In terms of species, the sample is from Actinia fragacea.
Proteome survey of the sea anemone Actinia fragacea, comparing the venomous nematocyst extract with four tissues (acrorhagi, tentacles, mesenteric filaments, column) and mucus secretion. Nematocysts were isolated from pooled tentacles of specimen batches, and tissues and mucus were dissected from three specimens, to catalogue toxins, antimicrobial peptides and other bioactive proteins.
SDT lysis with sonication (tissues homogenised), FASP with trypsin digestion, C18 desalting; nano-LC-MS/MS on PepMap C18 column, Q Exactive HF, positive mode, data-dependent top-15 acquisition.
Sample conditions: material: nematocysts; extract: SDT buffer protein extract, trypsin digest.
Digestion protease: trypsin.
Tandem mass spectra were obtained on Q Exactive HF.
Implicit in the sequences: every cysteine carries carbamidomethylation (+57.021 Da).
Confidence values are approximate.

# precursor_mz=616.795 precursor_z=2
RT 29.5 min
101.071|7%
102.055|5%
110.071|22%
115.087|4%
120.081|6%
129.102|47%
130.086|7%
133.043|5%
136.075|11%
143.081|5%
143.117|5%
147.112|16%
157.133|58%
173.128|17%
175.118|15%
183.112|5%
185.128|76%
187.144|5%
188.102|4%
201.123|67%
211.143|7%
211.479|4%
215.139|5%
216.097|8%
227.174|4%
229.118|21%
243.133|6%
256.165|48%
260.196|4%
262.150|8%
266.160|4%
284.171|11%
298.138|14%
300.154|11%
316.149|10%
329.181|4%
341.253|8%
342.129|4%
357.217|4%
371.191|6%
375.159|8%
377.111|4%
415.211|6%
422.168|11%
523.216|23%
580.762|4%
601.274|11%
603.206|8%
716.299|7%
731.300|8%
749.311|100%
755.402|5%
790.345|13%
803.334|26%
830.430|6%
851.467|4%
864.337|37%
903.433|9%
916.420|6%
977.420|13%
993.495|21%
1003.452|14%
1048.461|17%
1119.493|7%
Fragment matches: 102.06 -> imm. E, 115.09 -> AA-CO internal, 129.10 -> y1-H2O, 130.09 -> y1-NH3, 133.04 -> imm. C(cam), 143.08 -> AA internal, 147.11 -> y1, 157.13 -> a2, 185.13 -> b2, 201.12 -> ID-CO internal, 229.12 -> ID internal, 256.17 -> b3, 300.15 -> AID internal, 342.13 -> DPE internal, 371.19 -> AAID internal, 375.16 -> y6 2+, 377.11 -> TCD internal, 422.17 -> y3, 523.22 -> y4, 603.21 -> PETCD internal, 731.30 -> y6-H2O, 749.31 -> y6, 864.34 -> y7, 977.42 -> y8, 1048.46 -> y9, 1119.49 -> y10
First choice: LAAIDPETCDK
Chance of being right: 99%
Also possible: n/a
Modifications: only the fixed ones
Calculated monoisotopic mass: 1231.5755 Da
Intensity explained: 65%
Bonds covered: 8 of 10
Source protein: Nesprin-1-like (LOC116308019, A0A6P8J3K3)
Residues: 9242-9252
Observed mass: 1231.575 Da
Residues whose order the peaks leave open: P6-E7, C9-D10